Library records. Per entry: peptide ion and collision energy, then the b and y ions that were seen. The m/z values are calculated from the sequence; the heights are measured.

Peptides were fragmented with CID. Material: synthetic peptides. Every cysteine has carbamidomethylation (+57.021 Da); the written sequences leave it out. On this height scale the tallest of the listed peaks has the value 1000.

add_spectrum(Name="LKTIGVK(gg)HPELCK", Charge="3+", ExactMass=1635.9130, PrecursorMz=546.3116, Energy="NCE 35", data=[(242.186, 100, "b2"), (307.143, 20, "y2"), (323.665, 30, "y5^2"), (343.234, 20, "b3"), (392.195, 10, "y6^2"), (420.228, 20, "y3"), (456.318, 20, "b4"), (496.306, 40, "b8^2"), (513.340, 40, "b5"), (562.798, 10, "y8^2"), (591.308, 260, "y9^2"), (646.323, 110, "y5"), (647.850, 200, "y10^2"), (698.374, 1000, "y11^2"), (745.911, 40, "b12^2"), (762.422, 50, "y12^2"), (783.382, 30, "y6"), (1025.520, 10, "y7"), (1181.609, 10, "y9")])

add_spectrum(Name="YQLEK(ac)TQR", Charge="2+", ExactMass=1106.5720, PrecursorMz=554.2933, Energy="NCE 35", data=[(175.119, 20, "y1"), (292.129, 420, "b2"), (303.178, 30, "y2"), (404.225, 110, "y3"), (405.213, 110, "b3"), (408.732, 40, "y6^2"), (472.762, 50, "y7^2"), (534.256, 60, "b4"), (574.331, 140, "y4"), (703.373, 320, "y5"), (704.361, 100, "b5"), (805.409, 20, "b6"), (816.457, 1000, "y6"), (933.468, 30, "b7")])

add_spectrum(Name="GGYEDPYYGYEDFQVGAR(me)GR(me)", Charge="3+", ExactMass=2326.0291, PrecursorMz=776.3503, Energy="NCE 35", data=[(278.114, 20, "b3"), (407.156, 30, "b4"), (459.767, 20, "y8^2"), (522.183, 90, "b5"), (663.333, 20, "y11^2"), (691.844, 170, "y12^2"), (854.908, 40, "y14^2"), (903.434, 1000, "y15^2"), (945.362, 40, "b8"), (960.947, 560, "y16^2"), (1025.469, 220, "y17^2")])

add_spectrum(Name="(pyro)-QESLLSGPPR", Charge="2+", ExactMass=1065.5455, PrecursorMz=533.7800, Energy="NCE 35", data=[(175.119, 30, "y1"), (241.082, 10, "b2"), (272.172, 20, "y2"), (369.224, 470, "y3"), (370.227, 60, "y7^2"), (413.743, 190, "y8^2"), (426.246, 840, "y4"), (441.198, 500, "b4"), (478.264, 40, "y9^2"), (513.278, 1000, "y5"), (554.282, 790, "b5"), (626.362, 390, "y6"), (641.314, 530, "b6"), (698.336, 70, "b7"), (795.388, 10, "b8"), (826.478, 10, "y8"), (892.441, 30, "b9")])

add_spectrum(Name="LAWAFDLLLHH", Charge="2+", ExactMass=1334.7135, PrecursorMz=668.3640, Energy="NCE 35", data=[(293.136, 60, "y2"), (371.208, 220, "b3"), (406.220, 180, "y3"), (442.245, 260, "b4"), (447.745, 40, "y7^2"), (483.264, 60, "y8^2"), (519.304, 280, "y4"), (576.303, 1000, "y9^2"), (589.313, 110, "b5"), (590.829, 40, "b10^2"), (611.822, 340, "y10^2"), (632.388, 280, "y5"), (704.340, 80, "b6"), (747.415, 440, "y6"), (817.424, 130, "b7"), (894.483, 800, "y7"), (930.508, 130, "b8"), (965.520, 510, "y8"), (1043.592, 80, "b9"), (1151.600, 120, "y9"), (1180.651, 230, "b10")])

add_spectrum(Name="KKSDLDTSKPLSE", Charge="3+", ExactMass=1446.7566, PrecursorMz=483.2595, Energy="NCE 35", data=[(148.060, 108, "y1"), (235.092, 189, "y2"), (286.674, 27, "b5^2"), (330.682, 54, "y6^2"), (344.229, 378, "b3"), (381.206, 243, "y7^2"), (394.711, 216, "b7^2"), (438.719, 135, "y8^2"), (445.229, 162, "y4"), (459.256, 216, "b4"), (495.261, 54, "y9^2"), (502.275, 108, "b9^2"), (572.340, 135, "b5"), (573.324, 216, "y5"), (596.291, 81, "y11^2"), (607.343, 297, "b11^2"), (650.859, 1000, "b12^2"), (660.356, 622, "y6"), (687.367, 189, "b6"), (761.404, 270, "y7"), (788.415, 54, "b7"), (876.431, 54, "y8")])

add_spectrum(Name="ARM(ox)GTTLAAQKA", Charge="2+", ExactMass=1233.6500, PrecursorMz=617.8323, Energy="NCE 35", data=[(218.150, 167, "y2"), (409.713, 83, "b8^2"), (417.246, 125, "y4"), (430.745, 42, "y9^2"), (445.232, 125, "b9^2"), (488.283, 125, "y5"), (509.261, 125, "b10^2"), (533.250, 125, "b5"), (573.308, 458, "b11^2"), (582.314, 333, "y11^2"), (601.367, 167, "y6"), (634.298, 42, "b6"), (747.382, 250, "b7"), (818.419, 458, "b8"), (889.456, 500, "b9"), (1017.515, 1000, "b10")])

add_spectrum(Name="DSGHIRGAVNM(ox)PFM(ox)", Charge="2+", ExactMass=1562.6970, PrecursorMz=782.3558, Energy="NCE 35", data=[(260.088, 14, "b3"), (313.122, 86, "y2"), (397.147, 100, "b4"), (397.699, 29, "b8^2"), (410.174, 743, "y3"), (504.254, 129, "b10^2"), (510.231, 129, "b5"), (557.210, 129, "y4"), (577.772, 243, "b11^2"), (584.286, 43, "y10^2"), (626.299, 100, "b12^2"), (652.816, 100, "y11^2"), (666.332, 257, "b6"), (671.253, 300, "y5"), (681.326, 157, "y12^2"), (699.833, 843, "b13^2"), (723.353, 143, "b7"), (724.842, 443, "y13^2"), (770.321, 229, "y6"), (794.390, 200, "b8"), (841.358, 57, "y7"), (893.459, 500, "b9"), (898.380, 143, "y8"), (1007.502, 414, "b10"), (1054.481, 200, "y9"), (1154.537, 1000, "b11"), (1167.565, 129, "y10"), (1398.658, 29, "b13")])

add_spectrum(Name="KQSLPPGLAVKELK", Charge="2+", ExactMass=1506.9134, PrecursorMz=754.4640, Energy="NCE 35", data=[(257.161, 30, "b2"), (260.197, 20, "y2"), (389.239, 20, "y3"), (429.276, 10, "y8^2"), (457.277, 140, "b4"), (517.334, 40, "y4"), (526.329, 80, "y10^2"), (554.330, 10, "b5"), (616.403, 40, "y5"), (624.869, 70, "b12^2"), (626.387, 10, "y12^2"), (681.411, 390, "b13^2"), (687.440, 40, "y6"), (690.417, 300, "y13^2"), (821.488, 30, "b8"), (857.545, 40, "y8"), (892.525, 20, "b9"), (954.598, 90, "y9"), (991.594, 60, "b10"), (1051.651, 1000, "y10"), (1119.688, 40, "b11"), (1164.735, 60, "y11"), (1248.731, 50, "b12"), (1251.767, 160, "y12"), (1361.815, 20, "b13"), (1379.826, 20, "y13")])